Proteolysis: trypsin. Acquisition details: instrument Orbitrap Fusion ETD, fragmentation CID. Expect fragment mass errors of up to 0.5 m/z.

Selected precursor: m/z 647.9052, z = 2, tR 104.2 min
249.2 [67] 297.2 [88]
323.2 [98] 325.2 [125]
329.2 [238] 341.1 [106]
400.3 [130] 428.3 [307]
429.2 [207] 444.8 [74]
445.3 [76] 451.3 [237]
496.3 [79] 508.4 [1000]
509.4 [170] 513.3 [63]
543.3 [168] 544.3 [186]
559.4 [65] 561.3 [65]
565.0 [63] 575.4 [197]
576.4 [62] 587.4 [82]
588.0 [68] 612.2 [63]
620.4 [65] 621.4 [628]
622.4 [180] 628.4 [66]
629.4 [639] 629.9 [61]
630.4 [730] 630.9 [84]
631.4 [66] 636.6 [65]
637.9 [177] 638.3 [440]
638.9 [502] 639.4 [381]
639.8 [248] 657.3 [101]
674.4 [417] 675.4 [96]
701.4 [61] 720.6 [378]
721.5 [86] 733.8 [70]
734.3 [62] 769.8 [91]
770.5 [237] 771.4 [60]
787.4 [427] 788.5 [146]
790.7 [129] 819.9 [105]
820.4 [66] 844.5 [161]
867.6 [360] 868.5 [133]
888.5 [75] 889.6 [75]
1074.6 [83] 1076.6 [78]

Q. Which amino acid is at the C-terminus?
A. Lysine (K)

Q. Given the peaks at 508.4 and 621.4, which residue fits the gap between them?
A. Taking the difference yields 113.0, in agreement with leucine or isoleucine (L/I), residue mass 113.1.

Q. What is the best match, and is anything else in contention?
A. LSNIFVIGK[iTRAQ8plex]
How sure: 0.99
Next best: nothing close

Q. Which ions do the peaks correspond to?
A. 508.4 y2; 621.4 y3; 638.9 precursor-H2O²⁺; 787.4 b7; 674.4 b6; 720.6 y4; 867.6 y5; 428.3 b4; 451.3 y1; 770.5 b7-NH3; 575.4 b5; 622.4 y3 M+1; 509.4 y2 M+1; 844.5 b8; 788.5 b7 M+1; 868.5 y5 M+1; 400.3 a4; 657.3 b6-NH3; 675.4 b6 M+1; 297.2 b3-H2O; 721.5 y4 M+1; 576.4 b5 M+1; 771.4 b7-NH3 M+1